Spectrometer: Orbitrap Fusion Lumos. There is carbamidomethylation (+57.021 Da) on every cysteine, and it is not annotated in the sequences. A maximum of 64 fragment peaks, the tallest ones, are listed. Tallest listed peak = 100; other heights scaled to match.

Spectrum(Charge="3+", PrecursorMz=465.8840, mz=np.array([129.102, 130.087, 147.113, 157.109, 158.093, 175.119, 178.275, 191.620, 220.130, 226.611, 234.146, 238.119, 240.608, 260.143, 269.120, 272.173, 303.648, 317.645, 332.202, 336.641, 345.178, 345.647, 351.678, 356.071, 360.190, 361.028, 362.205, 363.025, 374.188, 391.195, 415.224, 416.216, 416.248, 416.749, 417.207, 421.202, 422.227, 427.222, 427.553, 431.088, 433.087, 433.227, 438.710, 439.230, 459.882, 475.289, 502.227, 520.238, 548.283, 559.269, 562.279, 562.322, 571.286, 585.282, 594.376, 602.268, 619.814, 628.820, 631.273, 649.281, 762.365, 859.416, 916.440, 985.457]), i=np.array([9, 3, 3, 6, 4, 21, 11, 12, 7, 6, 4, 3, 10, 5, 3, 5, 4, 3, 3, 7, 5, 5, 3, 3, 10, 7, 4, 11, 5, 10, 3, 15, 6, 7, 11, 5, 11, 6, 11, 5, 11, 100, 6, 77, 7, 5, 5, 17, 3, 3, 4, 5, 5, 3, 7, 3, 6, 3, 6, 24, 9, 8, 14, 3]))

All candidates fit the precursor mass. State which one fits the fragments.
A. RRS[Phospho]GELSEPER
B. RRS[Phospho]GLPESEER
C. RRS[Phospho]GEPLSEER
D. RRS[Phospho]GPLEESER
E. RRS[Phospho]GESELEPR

(D)

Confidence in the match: 0.99
Annotation: 175.119 = y1, 391.195 = y3, 520.238 = y4, 649.281 = y5, 762.365 = y6, 859.416 = y7, 916.440 = y8, 157.109 = b2++, 240.608 = b3++, 269.120 = b4++, 317.645 = b5++, 374.188 = b6++, 438.710 = b7++, 158.093 = y1-NH3, 502.227 = y4-H2O, 631.273 = y5-H2O, 985.457 = y9-H3PO4, 571.286 = y10-H3PO4++, 191.620 = b3-H3PO4++, 220.130 = b4-H3PO4++, 562.279 = b10-H3PO4++, 602.268 = b10-H2O++, 433.227 = p-H3PO4+++, 459.882 = p-H2O+++